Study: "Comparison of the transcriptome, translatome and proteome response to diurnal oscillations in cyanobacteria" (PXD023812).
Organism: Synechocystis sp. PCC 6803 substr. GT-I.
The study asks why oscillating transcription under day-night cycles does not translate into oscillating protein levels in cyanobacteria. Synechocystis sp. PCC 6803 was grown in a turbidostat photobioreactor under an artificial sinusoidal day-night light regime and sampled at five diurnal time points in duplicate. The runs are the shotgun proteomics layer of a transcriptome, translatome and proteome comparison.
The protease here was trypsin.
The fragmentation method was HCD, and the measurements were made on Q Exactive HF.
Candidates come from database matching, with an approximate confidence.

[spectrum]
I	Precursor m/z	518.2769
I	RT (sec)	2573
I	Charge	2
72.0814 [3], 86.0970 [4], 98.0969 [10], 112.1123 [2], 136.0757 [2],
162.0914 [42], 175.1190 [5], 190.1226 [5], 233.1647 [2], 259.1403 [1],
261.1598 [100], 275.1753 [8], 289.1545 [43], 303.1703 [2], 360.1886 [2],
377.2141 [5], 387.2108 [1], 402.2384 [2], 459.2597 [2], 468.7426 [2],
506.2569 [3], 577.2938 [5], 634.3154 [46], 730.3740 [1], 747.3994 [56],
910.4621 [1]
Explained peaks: 175.12 is y1 +R; 377.21 is y3 +TT; 506.26 is y4 +E; 577.29 is y5 +A; 634.32 is y6 +G; 747.40 is y7 +L; 910.46 is y8 +Y; 289.15 is b2 +(+26)-VY; 402.24 is b3 +L; 459.26 is b4 +G; 259.14 is y2-NH3; 360.19 is y3-NH3; 730.37 is y7-NH3; 98.10 is a1; 261.16 is a2; 72.08 is imm V; 86.10 is imm L/I; 136.08 is imm Y
Proposed peptide: (+26)-VYLGAETTR (highly likely)
Modified residues: an acetaldehyde adduct on the N-terminus | Monoisotopic mass: 1034.5397 Da | Matched intensity: 82% | Backbone bonds with an ion: 7 of 8 | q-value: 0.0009 | Protein: Photosystem I iron-sulfur center (psaC, P32422) | Residues: 67-75 | Taxon: Synechocystis sp. | Observed mass: 1034.539 Da | Order not shown by the fragments: none